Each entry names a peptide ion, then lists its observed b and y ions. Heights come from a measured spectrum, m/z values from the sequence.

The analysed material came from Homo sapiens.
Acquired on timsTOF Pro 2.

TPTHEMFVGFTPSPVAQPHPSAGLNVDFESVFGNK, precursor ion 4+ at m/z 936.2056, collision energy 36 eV
465.246 <20> "y4"
472.221 <27> "b8²⁺"
500.731 <31> "b9²⁺"
564.314 <24> "y5"
574.266 <100> "b10²⁺"
624.790 <96> "b11²⁺"
651.346 <28> "y6"
673.316 <66> "b12²⁺"
697.297 <23> "b6"
716.832 <39> "b13²⁺"
780.389 <31> "y7"
844.366 <13> "b7"
909.444 <30> "y17²⁺"
927.457 <15> "y8"
943.434 <50> "b8"
957.971 <14> "y18²⁺"
1000.456 <12> "b9"
1031.496 <52> "b19²⁺"
1042.484 <23> "y9"
1057.519 <35> "y20²⁺"
1107.053 <73> "y21²⁺"
1141.552 <48> "y10"
1147.524 <19> "b10"
1155.579 <21> "y22²⁺"
1159.057 <32> "b22²⁺"
1199.095 <26> "y23²⁺"
1244.110 <28> "b24²⁺"
1247.622 <47> "y24²⁺"
1248.572 <21> "b11"

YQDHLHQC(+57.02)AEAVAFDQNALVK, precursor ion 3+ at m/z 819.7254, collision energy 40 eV
359.265 <57> "y3"
394.219 <100> "y7²⁺"
541.727 <70> "b8²⁺"
577.246 <46> "b9²⁺"
641.767 <27> "b10²⁺"
672.404 <30> "y6"
677.286 <67> "b11²⁺"
726.820 <12> "b12²⁺"
762.338 <46> "b13²⁺"
787.431 <44> "y7"
794.358 <27> "b6"
893.386 <62> "b15²⁺"
922.417 <56> "b7"
934.499 <40> "y8"
1005.536 <70> "y9"
1082.447 <45> "b8"
1104.605 <59> "y10"
1353.564 <10> "b11"

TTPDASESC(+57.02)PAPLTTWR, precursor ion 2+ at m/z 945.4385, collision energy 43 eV
361.198 <75> "y2"
415.182 <58> "b4"
462.246 <61> "y3"
563.294 <87> "y4"
573.251 <53> "b6"
676.378 <23> "y5"
702.294 <34> "b7"
773.430 <62> "y6"
789.326 <42> "b8"
844.468 <44> "y7"
941.520 <25> "y8"
949.357 <77> "b9"
1101.551 <100> "y9"
1117.447 <27> "b11"
1188.583 <71> "y10"
1317.626 <97> "y11"
1327.583 <69> "b13"
1404.658 <45> "y12"

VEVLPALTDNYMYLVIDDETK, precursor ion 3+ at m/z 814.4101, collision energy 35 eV
328.187 <20> "b3"
441.271 <82> "b4"
492.230 <51> "y4"
548.282 <47> "y9²⁺"
607.257 <42> "y5"
609.361 <48> "b6"
613.802 <66> "y10²⁺"
720.341 <61> "y6"
722.445 <55> "b7"
819.409 <70> "y7"
823.492 <36> "b8"
932.494 <58> "y8"
938.519 <61> "b9"
1000.980 <100> "y17²⁺"
1052.562 <53> "b10"
1095.557 <66> "y9"
1215.626 <64> "b11"
1226.597 <28> "y10"
1346.666 <40> "b12"

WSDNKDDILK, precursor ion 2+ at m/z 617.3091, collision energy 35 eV
373.281 <98> "y3"
503.188 <100> "b4"
603.335 <38> "y5"
631.283 <86> "b5"
845.473 <47> "y7"
861.337 <24> "b7"
960.500 <47> "y8"
974.421 <65> "b8"
1047.532 <57> "y9"
1087.505 <35> "b9"

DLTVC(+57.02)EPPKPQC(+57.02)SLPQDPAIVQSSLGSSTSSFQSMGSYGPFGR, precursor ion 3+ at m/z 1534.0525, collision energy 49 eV
533.283 <84> "y5"
589.265 <71> "b5"
718.308 <35> "b6"
783.378 <47> "y7"
840.400 <68> "y8"
861.913 <86> "b15²⁺"
1124.043 <86> "b20²⁺"
1128.005 <64> "y22²⁺"
1186.531 <59> "y11"
1318.126 <88> "y26²⁺"
1324.638 <92> "b24²⁺"
1488.196 <100> "y29²⁺"
1496.723 <62> "b28²⁺"
1588.254 <66> "y31²⁺"
1590.763 <72> "b30²⁺"

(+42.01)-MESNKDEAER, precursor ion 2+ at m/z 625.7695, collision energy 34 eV
303.101 <20> "b2"
375.199 <60> "y3"
504.241 <100> "y4"
619.268 <61> "y5"
747.298 <49> "b6"
747.363 <40> "y6"
861.406 <37> "y7"
876.340 <24> "b7"
948.438 <19> "y8"
1077.481 <56> "y9"